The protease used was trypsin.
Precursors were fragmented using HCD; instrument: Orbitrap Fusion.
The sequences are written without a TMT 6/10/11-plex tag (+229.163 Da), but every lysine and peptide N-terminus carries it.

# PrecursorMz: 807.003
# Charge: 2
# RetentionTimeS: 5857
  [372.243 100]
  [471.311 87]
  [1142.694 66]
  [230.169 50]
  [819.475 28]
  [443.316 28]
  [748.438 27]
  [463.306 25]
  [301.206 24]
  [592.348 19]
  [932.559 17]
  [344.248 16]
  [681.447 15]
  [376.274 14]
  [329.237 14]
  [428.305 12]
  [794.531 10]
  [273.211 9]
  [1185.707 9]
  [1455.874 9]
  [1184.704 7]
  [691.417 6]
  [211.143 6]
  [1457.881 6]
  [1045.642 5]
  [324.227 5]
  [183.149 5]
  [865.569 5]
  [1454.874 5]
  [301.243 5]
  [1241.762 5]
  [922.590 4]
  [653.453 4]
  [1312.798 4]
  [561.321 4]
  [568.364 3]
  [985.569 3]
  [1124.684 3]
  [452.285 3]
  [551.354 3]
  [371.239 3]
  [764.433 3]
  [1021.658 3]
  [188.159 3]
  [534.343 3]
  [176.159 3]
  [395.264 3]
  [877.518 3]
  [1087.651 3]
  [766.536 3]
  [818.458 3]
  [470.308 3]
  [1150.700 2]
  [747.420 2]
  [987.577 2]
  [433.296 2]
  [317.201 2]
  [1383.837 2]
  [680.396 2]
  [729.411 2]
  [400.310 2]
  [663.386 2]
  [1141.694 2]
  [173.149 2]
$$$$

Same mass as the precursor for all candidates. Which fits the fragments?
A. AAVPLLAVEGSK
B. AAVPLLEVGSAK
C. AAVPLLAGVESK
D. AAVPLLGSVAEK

Option: C; peptide: AAVPLLAGVESK.

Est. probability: 99%
Assignments: 372.243 -> b2, 471.311 -> b3, 1142.694 -> y9, 230.169 -> whole tag, 819.475 -> y6, 443.316 -> a3, 748.438 -> y5, 463.306 -> y2, 301.206 -> b1, 592.348 -> y3, 932.559 -> y7, 344.248 -> a2, 681.447 -> b5, 376.274 -> y1, 794.531 -> b6, 273.211 -> a1, 691.417 -> y4, 211.143 -> PL internal, 1045.642 -> y8, 324.227 -> PLL internal, 183.149 -> PL-28 internal, 865.569 -> b7, 1241.762 -> y10, 922.590 -> b8, 653.453 -> a5, 1312.798 -> y11, 568.364 -> b4, 1124.684 -> y9-18, 452.285 -> PLLAG internal, 551.354 -> PLLAGV internal, 1021.658 -> b9, 395.264 -> PLLA internal, 766.536 -> a6, 1150.700 -> b10
Looks chimeric with: VVPPILTETGK, charge 2, m/z 806.51; its peaks: 428.305 -> b2, 433.296 -> y2, 534.343 -> y3, 663.386 -> y4, 764.433 -> y5, 877.518 -> y6, 1087.651 -> y8, 1184.704 -> y9